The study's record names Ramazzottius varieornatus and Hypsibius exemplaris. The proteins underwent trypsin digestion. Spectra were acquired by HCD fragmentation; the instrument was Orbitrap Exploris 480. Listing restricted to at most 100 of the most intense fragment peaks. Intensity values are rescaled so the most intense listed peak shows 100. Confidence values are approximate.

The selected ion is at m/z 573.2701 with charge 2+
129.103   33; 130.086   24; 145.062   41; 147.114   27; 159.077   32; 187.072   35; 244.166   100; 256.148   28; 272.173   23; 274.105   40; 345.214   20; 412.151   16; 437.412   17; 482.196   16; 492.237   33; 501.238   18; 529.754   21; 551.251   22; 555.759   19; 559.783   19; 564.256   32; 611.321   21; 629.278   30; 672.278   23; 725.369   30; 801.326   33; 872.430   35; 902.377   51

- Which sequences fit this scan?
  SGEFNHETPK
Certainty: highly likely

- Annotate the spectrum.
  147.114  y1
244.166  y2
345.214  y3
611.321  y5
725.369  y6
872.430  y7
501.238  y8^2
529.754  y9^2
145.062  b2
274.105  b3
672.278  b6
801.326  b7
902.377  b8
129.103  y1-18
130.086  y1-17
492.237  y8-18^2
564.256  parent-18^2
159.077  int(GE-28)
187.072  int(GE)

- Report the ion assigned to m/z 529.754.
  The peak at m/z 529.754 is assigned to y9^2, which represents the last 9 residues (GEFNHETPK), charge 2+.

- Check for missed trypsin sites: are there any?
  It has none.

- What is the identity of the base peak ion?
  At m/z 244.166 the ion is y2, which denotes the last 2 residues (PK), charge 1+.

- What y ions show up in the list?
  y1, y2, y3, y5, y6, y7, y8 and y9.